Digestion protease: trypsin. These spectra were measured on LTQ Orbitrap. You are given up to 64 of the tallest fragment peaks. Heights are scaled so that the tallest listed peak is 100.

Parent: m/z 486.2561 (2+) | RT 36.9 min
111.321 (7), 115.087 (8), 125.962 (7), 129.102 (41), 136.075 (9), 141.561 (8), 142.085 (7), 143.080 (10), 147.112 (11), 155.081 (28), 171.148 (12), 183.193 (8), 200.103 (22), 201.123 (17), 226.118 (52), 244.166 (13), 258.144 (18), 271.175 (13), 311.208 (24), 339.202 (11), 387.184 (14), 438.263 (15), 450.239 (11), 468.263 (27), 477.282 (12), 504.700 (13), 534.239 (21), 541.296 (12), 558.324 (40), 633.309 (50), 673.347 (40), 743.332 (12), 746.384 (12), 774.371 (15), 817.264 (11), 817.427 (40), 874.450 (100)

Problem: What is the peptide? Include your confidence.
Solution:
* PGAIVEEEK (near certain)

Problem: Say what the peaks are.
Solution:
ion	m/z
y8+	874.45
b3+	226.12
y5+	633.31
y1-H2O+	129.10
y7+	817.43
b2+	155.08
a4+	311.21
y4+	534.24
y2-H2O+	258.14
y3-H2O+	387.18
y6+	746.38
y1+	147.11
b4+	339.20